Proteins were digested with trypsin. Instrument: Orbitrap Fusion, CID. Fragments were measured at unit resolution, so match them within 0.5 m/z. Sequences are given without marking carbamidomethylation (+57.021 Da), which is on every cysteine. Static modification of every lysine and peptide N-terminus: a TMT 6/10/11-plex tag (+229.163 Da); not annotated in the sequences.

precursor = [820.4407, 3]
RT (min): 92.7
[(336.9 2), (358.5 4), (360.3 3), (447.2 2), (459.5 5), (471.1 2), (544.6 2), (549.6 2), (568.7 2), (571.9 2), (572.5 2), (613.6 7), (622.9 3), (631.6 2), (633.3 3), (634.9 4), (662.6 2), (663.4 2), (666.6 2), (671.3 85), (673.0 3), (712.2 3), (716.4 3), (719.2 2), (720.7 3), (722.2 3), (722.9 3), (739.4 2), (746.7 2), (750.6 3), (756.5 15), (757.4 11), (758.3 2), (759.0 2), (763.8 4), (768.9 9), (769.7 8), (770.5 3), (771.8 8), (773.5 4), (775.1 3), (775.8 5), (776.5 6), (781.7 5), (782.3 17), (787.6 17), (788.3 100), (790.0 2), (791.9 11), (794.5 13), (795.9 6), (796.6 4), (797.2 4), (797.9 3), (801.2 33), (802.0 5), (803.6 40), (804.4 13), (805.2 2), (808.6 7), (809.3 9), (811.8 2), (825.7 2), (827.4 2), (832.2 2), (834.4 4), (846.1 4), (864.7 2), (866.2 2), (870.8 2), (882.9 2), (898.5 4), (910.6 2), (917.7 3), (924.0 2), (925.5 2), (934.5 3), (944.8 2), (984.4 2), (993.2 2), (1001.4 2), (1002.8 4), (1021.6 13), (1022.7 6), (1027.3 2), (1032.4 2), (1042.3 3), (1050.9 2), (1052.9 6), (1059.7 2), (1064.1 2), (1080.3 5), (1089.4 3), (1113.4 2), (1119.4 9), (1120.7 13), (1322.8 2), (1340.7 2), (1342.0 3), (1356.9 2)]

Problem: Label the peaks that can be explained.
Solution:
360.3,y3 +QGR
459.5,y4 +V
756.5,y7 +PSL
1119.4,y10 +PVS[Phospho]
716.4,b2 +KE
1340.7,b8
671.3,b8++
768.9,b10++ +PV
1021.6,y10-H3PO4
796.6,b3-NH3
803.6,b11-H3PO4++

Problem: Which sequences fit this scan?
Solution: KEPVANQDPVS[Phospho]PSLVQGR (99%)